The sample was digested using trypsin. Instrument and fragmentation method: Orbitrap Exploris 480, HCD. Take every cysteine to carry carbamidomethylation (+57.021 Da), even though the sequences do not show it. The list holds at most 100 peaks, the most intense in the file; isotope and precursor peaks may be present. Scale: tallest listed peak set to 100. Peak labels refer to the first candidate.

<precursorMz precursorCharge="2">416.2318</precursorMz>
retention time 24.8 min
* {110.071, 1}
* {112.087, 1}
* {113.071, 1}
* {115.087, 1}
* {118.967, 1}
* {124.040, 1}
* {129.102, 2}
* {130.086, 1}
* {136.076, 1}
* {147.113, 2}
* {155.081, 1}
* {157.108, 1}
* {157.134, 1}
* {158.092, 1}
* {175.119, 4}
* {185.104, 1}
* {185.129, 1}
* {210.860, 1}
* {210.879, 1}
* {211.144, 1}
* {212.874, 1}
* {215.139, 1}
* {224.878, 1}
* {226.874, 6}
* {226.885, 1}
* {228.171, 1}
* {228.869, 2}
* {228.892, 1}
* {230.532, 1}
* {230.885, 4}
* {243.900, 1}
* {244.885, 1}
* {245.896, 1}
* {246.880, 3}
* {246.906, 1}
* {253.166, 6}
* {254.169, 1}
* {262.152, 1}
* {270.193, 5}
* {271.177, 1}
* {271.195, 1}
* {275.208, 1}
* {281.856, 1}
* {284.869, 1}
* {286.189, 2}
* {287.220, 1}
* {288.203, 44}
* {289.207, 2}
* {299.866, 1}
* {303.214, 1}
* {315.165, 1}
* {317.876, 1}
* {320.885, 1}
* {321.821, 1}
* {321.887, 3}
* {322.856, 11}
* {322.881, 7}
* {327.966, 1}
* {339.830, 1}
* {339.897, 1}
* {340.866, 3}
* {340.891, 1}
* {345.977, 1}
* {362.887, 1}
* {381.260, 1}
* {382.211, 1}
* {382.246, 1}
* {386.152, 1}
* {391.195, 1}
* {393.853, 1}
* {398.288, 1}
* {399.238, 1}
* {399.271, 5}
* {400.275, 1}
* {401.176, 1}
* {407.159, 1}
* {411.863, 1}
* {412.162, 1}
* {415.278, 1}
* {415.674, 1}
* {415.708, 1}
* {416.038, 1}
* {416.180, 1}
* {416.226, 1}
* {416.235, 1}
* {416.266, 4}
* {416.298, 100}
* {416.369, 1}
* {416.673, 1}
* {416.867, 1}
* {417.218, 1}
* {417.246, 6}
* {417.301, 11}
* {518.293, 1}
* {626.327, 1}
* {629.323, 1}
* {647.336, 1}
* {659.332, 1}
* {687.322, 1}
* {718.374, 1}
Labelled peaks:
147.113 → y1
275.208 → y2
518.293 → y5
647.336 → y6
718.374 → y7
185.129 → b2
129.102 → y1-H2O
130.086 → y1-NH3
629.323 → y6-H2O
315.165 → y6-H2O 2+
157.134 → a2
416.235 → prec 2+
Assignment: LAEAGDKK
Confidence: 90%
Alternative assignments: none close
Elemental formula: C35H62N10O13; Mass error: -0.9 ppm; Bonds covered: 5 of 7; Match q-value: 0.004